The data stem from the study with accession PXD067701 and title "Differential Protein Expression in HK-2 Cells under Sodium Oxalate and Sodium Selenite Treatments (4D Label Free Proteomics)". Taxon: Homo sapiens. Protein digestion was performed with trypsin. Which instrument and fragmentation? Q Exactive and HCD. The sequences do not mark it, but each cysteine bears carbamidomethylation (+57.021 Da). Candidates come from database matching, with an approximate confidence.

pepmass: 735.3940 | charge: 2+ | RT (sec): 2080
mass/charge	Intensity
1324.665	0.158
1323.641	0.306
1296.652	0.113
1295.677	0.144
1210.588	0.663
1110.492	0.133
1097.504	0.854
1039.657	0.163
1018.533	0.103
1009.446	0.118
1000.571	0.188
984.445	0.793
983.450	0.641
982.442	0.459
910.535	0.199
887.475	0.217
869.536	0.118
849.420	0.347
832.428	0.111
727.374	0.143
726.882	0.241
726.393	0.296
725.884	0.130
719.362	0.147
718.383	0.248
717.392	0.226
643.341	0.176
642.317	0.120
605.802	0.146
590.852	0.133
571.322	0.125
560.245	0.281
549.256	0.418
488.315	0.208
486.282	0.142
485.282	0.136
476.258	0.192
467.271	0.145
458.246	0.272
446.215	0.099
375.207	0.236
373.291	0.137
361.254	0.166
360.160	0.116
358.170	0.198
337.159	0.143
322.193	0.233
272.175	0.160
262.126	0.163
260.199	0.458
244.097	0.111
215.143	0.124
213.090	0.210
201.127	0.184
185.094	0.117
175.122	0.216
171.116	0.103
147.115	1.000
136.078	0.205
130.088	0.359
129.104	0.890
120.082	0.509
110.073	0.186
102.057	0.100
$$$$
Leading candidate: SSDRNPPIDDLIK [99%]
Molecular formula: C62H104N18O23 | Error: +14.5 ppm | Bonds covered: 6 of 12 | Precursor neutral mass: 1468.773 Da | Peptide ends: one end was not made by the enzyme | Order not fixed by the main ion series: S1-D3, R4-N5, P6-D9
Annotated peaks: 129.104 -> y1-H2O, 130.088 -> y1-NH3, 147.115 -> y1, 260.199 -> y2, 373.291 -> y3, 488.315 -> y4, 549.256 -> b10^2+, 560.245 -> b5, 590.852 -> y10^2+, 605.802 -> b11^2+, 726.393 -> p-H2O^2+, 726.882 -> p-NH3^2+, 849.420 -> b8-H2O, 910.535 -> y8, 1097.504 -> b10, 1210.588 -> b11, 1295.677 -> a12, 1323.641 -> b12